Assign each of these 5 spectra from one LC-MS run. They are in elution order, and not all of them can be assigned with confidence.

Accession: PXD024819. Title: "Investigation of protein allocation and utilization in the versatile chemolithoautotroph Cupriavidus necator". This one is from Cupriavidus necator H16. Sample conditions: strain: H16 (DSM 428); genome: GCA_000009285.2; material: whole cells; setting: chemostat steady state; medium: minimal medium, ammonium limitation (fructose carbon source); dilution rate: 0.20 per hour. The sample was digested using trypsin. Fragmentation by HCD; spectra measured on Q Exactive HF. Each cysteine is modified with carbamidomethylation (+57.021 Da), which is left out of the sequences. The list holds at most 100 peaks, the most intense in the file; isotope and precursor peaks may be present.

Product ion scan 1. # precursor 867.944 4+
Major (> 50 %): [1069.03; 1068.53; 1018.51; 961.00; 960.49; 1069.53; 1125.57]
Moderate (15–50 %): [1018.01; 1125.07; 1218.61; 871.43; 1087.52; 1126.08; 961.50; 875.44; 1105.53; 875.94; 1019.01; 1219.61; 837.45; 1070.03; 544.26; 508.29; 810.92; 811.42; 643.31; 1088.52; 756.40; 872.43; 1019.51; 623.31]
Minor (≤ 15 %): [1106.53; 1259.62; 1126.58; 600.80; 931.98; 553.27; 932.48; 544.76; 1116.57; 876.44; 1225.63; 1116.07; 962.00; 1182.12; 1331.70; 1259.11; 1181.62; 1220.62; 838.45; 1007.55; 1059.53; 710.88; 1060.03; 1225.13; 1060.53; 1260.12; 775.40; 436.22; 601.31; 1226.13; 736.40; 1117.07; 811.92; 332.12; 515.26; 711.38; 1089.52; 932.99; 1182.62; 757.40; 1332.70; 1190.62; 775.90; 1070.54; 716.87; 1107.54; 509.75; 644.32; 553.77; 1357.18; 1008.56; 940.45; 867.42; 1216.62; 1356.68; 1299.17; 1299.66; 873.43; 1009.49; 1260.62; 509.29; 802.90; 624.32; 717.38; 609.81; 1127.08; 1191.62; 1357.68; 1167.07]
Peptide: RTAGEQIDFSLLTDGLEAEREQGITIDVAYR at M+2 [very high, 99%]
Molecular formula: C149H240N42O53; Bonds covered: 21 of 30; Protein match: sulfate adenylyltransferase (cysN1, Q0K7F0); Residues: 52-82; Protein's organism: Cupriavidus necator; Measured neutral mass: 3467.747 Da (M+2 peak)
Marked peaks: 436.22 (b8 2+), 508.29 (y4), 509.29 (y4 isotope), 509.75 (b9 2+), 515.26 (b5), 544.26 (b10-H2O 2+), 544.76 (b10-H2O 2+ isotope), 553.27 (b10 2+), 553.77 (b10 2+ isotope), 600.80 (b11-H2O 2+), 601.31 (b11-H2O 2+ isotope), 609.81 (b11 2+), 623.31 (y5), 624.32 (y5 isotope), 643.31 (b6), 644.32 (b6 isotope), 710.88 (y12 2+), 711.38 (y12 2+ isotope), 716.87 (b13 2+), 717.38 (b13 2+ isotope), 736.40 (y6), 756.40 (b7), 757.40 (b7 isotope), 775.40 (y13 2+), 775.90 (y13 2+ isotope), 802.90 (b15 2+), 810.92 (y14 2+), 811.42 (y14 2+ isotope), 811.92 (y14 2+ 2nd isotope), 837.45 (y7), 838.45 (y7 isotope), 871.43 (b8), 872.43 (b8 isotope), 873.43 (b8 2nd isotope), 875.44 (y15 2+), 875.94 (y15 2+ isotope), 876.44 (y15 2+ 2nd isotope), 931.98 (y16 2+), 932.48 (y16 2+ isotope), 932.99 (y16 2+ 2nd isotope), 960.49 (y17 2+), 961.00 (y17 2+ isotope), 961.50 (y17 2+ 2nd isotope), 962.00 (y17 2+ 3rd isotope), 1007.55 (y9), 1008.56 (y9 isotope), 1009.49 (y18-NH3 2+), 1018.01 (y18 2+), 1018.51 (y18 2+ isotope), 1019.01 (y18 2+ 2nd isotope), 1019.51 (y18 2+ 3rd isotope), 1059.53 (y19-H2O 2+), 1060.03 (y19-H2O 2+ isotope), 1060.53 (y19-H2O 2+ 2nd isotope), 1068.53 (y19 2+), 1069.03 (y19 2+ isotope), 1069.53 (y19 2+ 2nd isotope), 1070.03 (y19 2+ 3rd isotope), 1087.52 (b10-H2O), 1088.52 (b10-H2O isotope), 1089.52 (b10-H2O 2nd isotope), 1105.53 (b10), 1106.53 (b10 isotope), 1107.54 (b10 2nd isotope), 1116.07 (y20-H2O 2+), 1116.57 (y20-H2O 2+ isotope), 1117.07 (y20-H2O 2+ 2nd isotope), 1125.07 (y20 2+), 1125.57 (y20 2+ isotope), 1126.08 (y20 2+ 2nd isotope), 1126.58 (y20 2+ 3rd isotope), 1181.62 (y21 2+), 1182.12 (y21 2+ isotope), 1182.62 (y21 2+ 2nd isotope), 1190.62 (a11), 1191.62 (a11 isotope), 1216.62 (y22-NH3 2+), 1218.61 (b11), 1219.61 (b11 isotope), 1220.62 (b11 2nd isotope), 1225.13 (y22 2+), 1225.63 (y22 2+ isotope), 1226.13 (y22 2+ 2nd isotope), 1259.11 (b23 2+), 1259.62 (b23 2+ isotope), 1260.12 (b23 2+ 2nd isotope), 1260.62 (b23 2+ 3rd isotope), 1331.70 (b12), 1332.70 (b12 isotope)

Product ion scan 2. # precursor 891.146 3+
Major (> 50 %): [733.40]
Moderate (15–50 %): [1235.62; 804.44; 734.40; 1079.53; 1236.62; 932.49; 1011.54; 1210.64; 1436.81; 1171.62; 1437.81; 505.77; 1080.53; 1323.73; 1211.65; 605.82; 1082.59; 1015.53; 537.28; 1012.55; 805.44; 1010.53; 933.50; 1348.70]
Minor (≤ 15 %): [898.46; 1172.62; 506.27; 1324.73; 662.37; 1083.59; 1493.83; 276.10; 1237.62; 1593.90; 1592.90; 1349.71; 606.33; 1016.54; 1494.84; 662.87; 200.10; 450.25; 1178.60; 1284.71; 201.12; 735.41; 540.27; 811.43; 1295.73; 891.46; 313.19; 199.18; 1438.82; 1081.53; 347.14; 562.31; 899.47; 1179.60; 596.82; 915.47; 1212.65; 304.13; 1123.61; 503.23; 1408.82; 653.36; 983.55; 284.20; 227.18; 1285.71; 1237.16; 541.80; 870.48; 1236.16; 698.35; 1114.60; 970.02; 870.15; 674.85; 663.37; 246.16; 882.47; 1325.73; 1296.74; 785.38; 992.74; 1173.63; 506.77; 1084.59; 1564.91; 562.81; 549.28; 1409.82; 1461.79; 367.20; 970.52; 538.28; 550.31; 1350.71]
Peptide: SIPSRDELIAQLLGVM(ox)QAPVSGFAR [low, 50%]; alternatively SIPSRDELLAQLLGVM(ox)QAPVSGFAR [low, 50%]
The I/L forms fit the peaks equally well.
Measured neutral mass: 2670.416 Da
Marked peaks (best match): 199.18 (int LI-CO), 200.10 (int AQ), 201.12 (b2), 227.18 (int LI), 246.16 (y2), 276.10 (int M(ox)Q), 284.20 (int LLG), 304.13 (int GVM(ox)), 313.19 (int IAQ), 347.14 (int M(ox)QA), 367.20 (y7 2+), 450.25 (y4), 537.28 (y5), 538.28 (y5 isotope), 540.27 (y10 2+), 541.80 (b10 2+), 596.82 (b11-H2O 2+), 605.82 (b11 2+), 606.33 (b11 2+ isotope), 653.36 (b12-H2O 2+), 662.37 (b12 2+), 662.87 (b12 2+ isotope), 663.37 (b12 2+ 2nd isotope), 674.85 (y13 2+), 698.35 (int PSRDEL), 733.40 (y7), 734.40 (y7 isotope), 735.41 (y7 2nd isotope), 785.38 (b7), 804.44 (y8), 805.44 (y8 isotope), 898.46 (b8), 899.47 (b8 isotope), 915.47 (y9-NH3), 932.49 (y9), 933.50 (y9 isotope), 970.02 (b18 2+), 970.52 (b18 2+ isotope), 983.55 (a9), 1011.54 (b9), 1012.55 (b9 isotope), 1015.53 (y10-CH4SO), 1016.54 (y10-CH4SO isotope), 1079.53 (y10), 1080.53 (y10 isotope), 1081.53 (y10 2nd isotope), 1082.59 (b10), 1083.59 (b10 isotope), 1084.59 (b10 2nd isotope), 1114.60 (y11-CH4SO), 1171.62 (y12-CH4SO), 1172.62 (y12-CH4SO isotope), 1173.63 (y12-CH4SO 2nd isotope), 1178.60 (y11), 1179.60 (y11 isotope), 1210.64 (b11), 1211.65 (b11 isotope), 1212.65 (b11 2nd isotope), 1235.62 (y12), 1236.16 (y23 2+), 1236.62 (y12 isotope), 1237.62 (y12 2nd isotope), 1284.71 (y13-CH4SO), 1285.71 (y13-CH4SO isotope), 1295.73 (a12), 1296.74 (a12 isotope), 1323.73 (b12), 1324.73 (b12 isotope), 1325.73 (b12 2nd isotope), 1348.70 (y13), 1349.71 (y13 isotope), 1350.71 (y13 2nd isotope), 1408.82 (a13), 1409.82 (a13 isotope), 1436.81 (b13), 1437.81 (b13 isotope), 1438.82 (b13 2nd isotope), 1461.79 (y14), 1493.83 (b14), 1494.84 (b14 isotope), 1564.91 (a15), 1592.90 (b15), 1593.90 (b15 isotope)

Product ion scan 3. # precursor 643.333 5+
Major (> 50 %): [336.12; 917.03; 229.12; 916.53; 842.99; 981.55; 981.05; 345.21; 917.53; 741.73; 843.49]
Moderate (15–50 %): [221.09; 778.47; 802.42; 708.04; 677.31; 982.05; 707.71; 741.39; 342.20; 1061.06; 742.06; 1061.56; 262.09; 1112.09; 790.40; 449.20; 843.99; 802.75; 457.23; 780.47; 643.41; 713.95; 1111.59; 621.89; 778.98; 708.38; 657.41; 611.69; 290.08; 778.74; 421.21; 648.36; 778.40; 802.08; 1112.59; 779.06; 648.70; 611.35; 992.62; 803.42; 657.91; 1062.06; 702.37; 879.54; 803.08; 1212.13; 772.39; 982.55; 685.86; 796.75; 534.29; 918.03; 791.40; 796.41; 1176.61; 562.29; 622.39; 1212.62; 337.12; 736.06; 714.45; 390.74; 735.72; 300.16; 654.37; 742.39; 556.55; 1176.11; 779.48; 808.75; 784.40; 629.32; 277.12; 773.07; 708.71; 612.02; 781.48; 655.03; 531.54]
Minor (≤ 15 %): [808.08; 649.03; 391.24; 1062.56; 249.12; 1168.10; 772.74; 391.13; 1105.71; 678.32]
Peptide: GYDILDIAETCEFEEIAHLLVHGKLPTK at M+1 [very high, 99%]
Molecular formula: C145H227N35O45S; Bonds covered: 21 of 27; Measured neutral mass: 3211.629 Da (M+1 peak)
Marked peaks: 221.09 (b2), 229.12 (int DI), 249.12 (int EF-CO), 262.09 (int TC), 277.12 (int EF), 290.08 (int CE), 300.16 (int DIA), 336.12 (b3), 337.12 (b3 isotope), 342.20 (int DIL), 345.21 (y3), 390.74 (y7 2+), 391.13 (int ETC), 391.24 (y7 2+ isotope), 421.21 (a4), 449.20 (b4), 457.23 (int DILD), 534.29 (a5), 562.29 (b5), 611.35 (y16 3+), 611.69 (y16 3+ isotope), 612.02 (y16 3+ 2nd isotope), 621.89 (y11 2+), 622.39 (y11 2+ isotope), 654.37 (y17 3+), 657.41 (y12 2+), 657.91 (y12 2+ isotope), 677.31 (b6), 678.32 (b6 isotope), 707.71 (y18 3+), 708.04 (y18 3+ isotope), 708.38 (y18 3+ 2nd isotope), 708.71 (y18 3+ 3rd isotope), 713.95 (y13 2+), 714.45 (y13 2+ isotope), 741.39 (y19 3+), 741.73 (y19 3+ isotope), 742.06 (y19 3+ 2nd isotope), 742.39 (y19 3+ 3rd isotope), 772.39 (b7-H2O), 778.47 (y14 2+), 778.98 (y14 2+ isotope), 779.48 (y14 2+ 2nd isotope), 780.47 (y7), 781.48 (y7 isotope), 784.40 (y20 3+), 790.40 (b7), 791.40 (b7 isotope), 808.08 (y21 3+), 842.99 (y15 2+), 843.49 (y15 2+ isotope), 843.99 (y15 2+ 2nd isotope), 879.54 (y8), 916.53 (y16 2+), 917.03 (y16 2+ isotope), 917.53 (y16 2+ 2nd isotope), 918.03 (y16 2+ 3rd isotope), 981.05 (y17 2+), 981.55 (y17 2+ isotope), 982.05 (y17 2+ 2nd isotope), 982.55 (y17 2+ 3rd isotope), 992.62 (y9), 1061.06 (y18 2+), 1061.56 (y18 2+ isotope), 1062.06 (y18 2+ 2nd isotope), 1062.56 (y18 2+ 3rd isotope), 1105.71 (y10), 1111.59 (y19 2+), 1112.09 (y19 2+ isotope), 1112.59 (y19 2+ 2nd isotope), 1176.11 (y20 2+), 1176.61 (y20 2+ isotope)

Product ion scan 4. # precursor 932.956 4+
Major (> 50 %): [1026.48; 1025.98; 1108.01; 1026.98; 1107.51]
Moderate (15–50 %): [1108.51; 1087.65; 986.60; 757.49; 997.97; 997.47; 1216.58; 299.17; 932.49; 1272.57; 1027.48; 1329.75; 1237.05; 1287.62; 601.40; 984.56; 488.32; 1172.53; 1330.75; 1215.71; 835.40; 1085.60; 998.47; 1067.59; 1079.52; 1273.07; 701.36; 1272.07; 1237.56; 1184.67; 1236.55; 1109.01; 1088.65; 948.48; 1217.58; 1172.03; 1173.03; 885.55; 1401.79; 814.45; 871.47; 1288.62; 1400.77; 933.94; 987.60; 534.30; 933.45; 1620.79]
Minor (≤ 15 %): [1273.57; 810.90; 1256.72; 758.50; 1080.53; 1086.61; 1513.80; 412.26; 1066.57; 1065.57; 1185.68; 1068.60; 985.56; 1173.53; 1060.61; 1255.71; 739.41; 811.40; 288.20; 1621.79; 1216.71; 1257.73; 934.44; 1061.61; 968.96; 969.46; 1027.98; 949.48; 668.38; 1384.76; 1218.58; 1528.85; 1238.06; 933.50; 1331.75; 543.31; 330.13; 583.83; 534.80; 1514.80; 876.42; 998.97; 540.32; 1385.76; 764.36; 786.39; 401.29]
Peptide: KMGDLGVLGITVAEEYGGANMGYLAHMIAMEEISR at M+2 [very high, 99%]
Molecular formula: C161H260N42O51S4; Bonds covered: 20 of 34; Measured neutral mass: 3727.795 Da (M+2 peak)
Marked peaks: 330.13 (int AEE), 534.30 (b11-H2O 2+), 534.80 (b11-H2O 2+ isotope), 543.31 (b11 2+), 583.83 (b12-H2O 2+), 701.36 (b7), 764.36 (y6), 810.90 (y14 2+), 811.40 (y14 2+ isotope), 814.45 (b8), 835.40 (y7), 871.47 (b9), 876.42 (y15 2+), 948.48 (y8), 949.48 (y8 isotope), 968.96 (y17 2+), 969.46 (y17 2+ isotope), 984.56 (b10), 985.56 (b10 isotope), 997.47 (y18 2+), 997.97 (y18 2+ isotope), 998.47 (y18 2+ 2nd isotope), 998.97 (y18 2+ 3rd isotope), 1025.98 (y19 2+), 1026.48 (y19 2+ isotope), 1026.98 (y19 2+ 2nd isotope), 1027.48 (y19 2+ 3rd isotope), 1067.59 (b11-H2O), 1068.60 (b11-H2O isotope), 1079.52 (y9), 1080.53 (y9 isotope), 1085.60 (b11), 1086.61 (b11 isotope), 1107.51 (y20 2+), 1108.01 (y20 2+ isotope), 1108.51 (y20 2+ 2nd isotope), 1109.01 (y20 2+ 3rd isotope), 1172.03 (y21 2+), 1172.53 (y21 2+ isotope), 1173.03 (y21 2+ 2nd isotope), 1173.53 (y21 2+ 3rd isotope), 1184.67 (b12), 1185.68 (b12 isotope), 1216.58 (y10), 1217.58 (y10 isotope), 1218.58 (y10 2nd isotope), 1236.55 (y22 2+), 1237.05 (y22 2+ isotope), 1237.56 (y22 2+ 2nd isotope), 1238.06 (y22 2+ 3rd isotope), 1255.71 (b13), 1256.72 (b13 isotope), 1257.73 (b13 2nd isotope), 1272.07 (y23 2+), 1272.57 (y23 2+ isotope), 1273.07 (y23 2+ 2nd isotope), 1273.57 (y23 2+ 3rd isotope), 1287.62 (y11), 1288.62 (y11 isotope), 1384.76 (b14), 1385.76 (b14 isotope), 1513.80 (b15), 1514.80 (b15 isotope), 1620.79 (y14), 1621.79 (y14 isotope)

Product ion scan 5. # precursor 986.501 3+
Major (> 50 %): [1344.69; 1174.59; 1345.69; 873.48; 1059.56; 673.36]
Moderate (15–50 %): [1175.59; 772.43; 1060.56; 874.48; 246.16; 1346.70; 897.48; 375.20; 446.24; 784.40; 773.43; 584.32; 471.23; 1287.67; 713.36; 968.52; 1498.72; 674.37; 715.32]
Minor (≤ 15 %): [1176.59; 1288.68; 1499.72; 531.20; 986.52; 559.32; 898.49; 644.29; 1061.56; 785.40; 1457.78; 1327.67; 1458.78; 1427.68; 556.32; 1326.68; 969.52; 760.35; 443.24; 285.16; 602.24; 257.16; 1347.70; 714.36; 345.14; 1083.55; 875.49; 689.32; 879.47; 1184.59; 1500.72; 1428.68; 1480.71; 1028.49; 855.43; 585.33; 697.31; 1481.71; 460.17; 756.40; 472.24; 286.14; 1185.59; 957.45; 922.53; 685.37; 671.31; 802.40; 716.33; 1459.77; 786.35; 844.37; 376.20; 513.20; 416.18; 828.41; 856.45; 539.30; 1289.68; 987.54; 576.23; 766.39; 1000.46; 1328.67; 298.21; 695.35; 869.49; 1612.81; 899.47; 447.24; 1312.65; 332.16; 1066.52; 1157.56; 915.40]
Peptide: GGGLWLEALADTGADAIGLDWTVNLAEAR at M+2 [very high, 99%]
Molecular formula: C131H203N35O43; Bonds covered: 23 of 28; Protein match: Uroporphyrinogen decarboxylase (hemE, Q0K5N1); Residues: 254-282; Protein's organism: Cupriavidus necator; Measured neutral mass: 2956.481 Da (M+2 peak)
Marked peaks: 246.16 (y2), 257.16 (a4), 285.16 (b4), 286.14 (int GLD), 345.14 (int ADTG), 375.20 (y3), 376.20 (y3 isotope), 443.24 (a5), 446.24 (y4), 447.24 (y4 isotope), 471.23 (b5), 472.24 (b5 isotope), 556.32 (a6), 559.32 (y5), 584.32 (b6), 585.33 (b6 isotope), 673.36 (y6), 674.37 (y6 isotope), 695.35 (b7-H2O), 713.36 (b7), 714.36 (b7 isotope), 756.40 (y14-NH3 2+), 766.39 (b8-H2O), 772.43 (y7), 773.43 (y7 isotope), 784.40 (b8), 785.40 (b8 isotope), 856.45 (y8-NH3), 869.49 (a9), 873.48 (y8), 874.48 (y8 isotope), 875.49 (y8 2nd isotope), 879.47 (b9-H2O), 897.48 (b9), 898.49 (b9 isotope), 968.52 (b10), 969.52 (b10 isotope), 1059.56 (y9), 1060.56 (y9 isotope), 1061.56 (y9 2nd isotope), 1083.55 (b11), 1157.56 (y10-NH3), 1174.59 (y10), 1175.59 (y10 isotope), 1176.59 (y10 2nd isotope), 1184.59 (b12), 1185.59 (b12 isotope), 1287.67 (y11), 1288.68 (y11 isotope), 1289.68 (y11 2nd isotope), 1312.65 (b14), 1326.68 (y12-H2O), 1327.67 (y12-NH3), 1328.67 (y12-NH3 isotope), 1344.69 (y12), 1345.69 (y12 isotope), 1346.70 (y12 2nd isotope), 1347.70 (y12 3rd isotope), 1427.68 (b15), 1428.68 (b15 isotope), 1457.78 (y13), 1458.78 (y13 isotope), 1459.77 (y13 2nd isotope), 1480.71 (b16-H2O), 1481.71 (b16-H2O isotope), 1498.72 (b16), 1499.72 (b16 isotope), 1500.72 (b16 2nd isotope)